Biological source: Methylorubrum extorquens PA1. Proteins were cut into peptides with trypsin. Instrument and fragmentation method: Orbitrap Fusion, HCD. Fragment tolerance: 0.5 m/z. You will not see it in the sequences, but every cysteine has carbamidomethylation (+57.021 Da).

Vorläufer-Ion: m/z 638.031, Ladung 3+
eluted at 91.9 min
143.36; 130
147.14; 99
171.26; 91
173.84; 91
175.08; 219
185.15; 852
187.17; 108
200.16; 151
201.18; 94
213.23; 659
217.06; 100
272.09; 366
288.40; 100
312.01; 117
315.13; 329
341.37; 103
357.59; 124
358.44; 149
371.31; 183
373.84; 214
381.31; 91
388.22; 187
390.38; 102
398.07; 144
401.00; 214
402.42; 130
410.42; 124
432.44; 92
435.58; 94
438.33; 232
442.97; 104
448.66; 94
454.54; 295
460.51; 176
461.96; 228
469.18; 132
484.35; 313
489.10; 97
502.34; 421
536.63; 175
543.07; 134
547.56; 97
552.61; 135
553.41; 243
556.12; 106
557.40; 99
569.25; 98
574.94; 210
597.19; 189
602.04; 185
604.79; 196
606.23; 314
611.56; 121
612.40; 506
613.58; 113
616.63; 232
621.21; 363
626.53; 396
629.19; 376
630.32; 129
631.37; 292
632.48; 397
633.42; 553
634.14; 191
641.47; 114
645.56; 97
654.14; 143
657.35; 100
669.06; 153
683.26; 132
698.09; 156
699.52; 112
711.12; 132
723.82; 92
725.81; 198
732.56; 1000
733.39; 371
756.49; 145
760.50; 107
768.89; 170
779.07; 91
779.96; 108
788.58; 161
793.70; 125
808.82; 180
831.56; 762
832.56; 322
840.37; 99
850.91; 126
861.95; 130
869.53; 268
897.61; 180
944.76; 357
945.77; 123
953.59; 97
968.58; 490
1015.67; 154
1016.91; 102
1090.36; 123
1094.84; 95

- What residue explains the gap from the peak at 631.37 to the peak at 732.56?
  The difference is 101.19, which corresponds to threonine (T), residue mass 101.05.

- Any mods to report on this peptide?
  No reportable modification.

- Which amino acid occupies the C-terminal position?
  Arginine (R)

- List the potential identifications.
  LVVGDVADQALVTETILR
Posterior probability: 99%

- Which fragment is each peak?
    185.15 a2
  213.23 b2
  288.40 y2
  484.35 b5
  502.34 y4
  631.37 y5
  641.47 b13²⁺
  732.56 y6
  733.39 y6 iso1
  756.49 b15²⁺
  831.56 y7
  832.56 y7 iso1
  897.61 b9
  944.76 y8
  945.77 y8 iso1
  968.58 b10
  1015.67 y9

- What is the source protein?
  UDP-glucose 4-epimerase (galE, A0AAX3WCP4), residues 48 to 65 (shared; other genes: 1).